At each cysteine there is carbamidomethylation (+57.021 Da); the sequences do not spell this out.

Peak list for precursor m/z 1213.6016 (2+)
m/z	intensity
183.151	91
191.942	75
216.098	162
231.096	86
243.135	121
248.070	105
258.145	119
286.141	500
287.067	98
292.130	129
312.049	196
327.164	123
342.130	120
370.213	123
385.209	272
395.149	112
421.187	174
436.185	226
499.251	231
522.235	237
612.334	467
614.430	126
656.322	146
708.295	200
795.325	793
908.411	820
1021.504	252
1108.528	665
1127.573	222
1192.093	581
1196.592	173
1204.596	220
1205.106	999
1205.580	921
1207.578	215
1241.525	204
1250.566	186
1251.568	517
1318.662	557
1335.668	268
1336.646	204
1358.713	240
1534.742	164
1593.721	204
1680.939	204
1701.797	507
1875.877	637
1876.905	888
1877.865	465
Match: (carb)-ELVNLIDNHQVTVISGETGCGK
Estimated probability: 99%
Lower-ranked matches: none close
PTMs: carbamylation on the N-terminus; Formula: C101H168N30O37S; Monoisotopic mass: 2425.1907 Da; Share of listed intensity explained: 51%; Source protein: ATP-dependent DNA/RNA helicase DHX36 (DHX36, Q9H2U1); Organism: Homo sapiens
Interpreted peaks:
- ET internal, 231.096
- a2, 258.145
- b2, 286.141
- b3, 385.209
- y4, 421.187
- b4, 499.251
- y5, 522.235
- b5, 612.334
- y7, 708.295
- y8, 795.325
- y9, 908.411
- y19++, 1021.504
- y11, 1108.528
- y21++, 1127.573
- precursor-H2O++, 1204.596
- precursor-NH3++, 1205.106
- y12, 1207.578
- b11, 1318.662
- y13, 1335.668
- y16, 1701.797

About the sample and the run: Source species: Homo sapiens. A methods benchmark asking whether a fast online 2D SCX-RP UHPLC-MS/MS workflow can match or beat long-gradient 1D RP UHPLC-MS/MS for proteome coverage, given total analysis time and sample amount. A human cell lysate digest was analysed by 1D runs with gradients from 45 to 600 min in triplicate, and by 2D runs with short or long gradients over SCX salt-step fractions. Human cell lysate tryptic digest; online SCX (homemade column, salt steps 5–500 mM plus flow-through) to trap to 50 cm EASY-Spray C18 RP UHPLC, or 1D RP gradients 45–600 min; Q Exactive DDA. Experimental condition: material: cell lysate tryptic digest; method: 1D RP UHPLC-MS/MS, 480 min gradient. The protease used was trypsin. Fragmentation was done with HCD.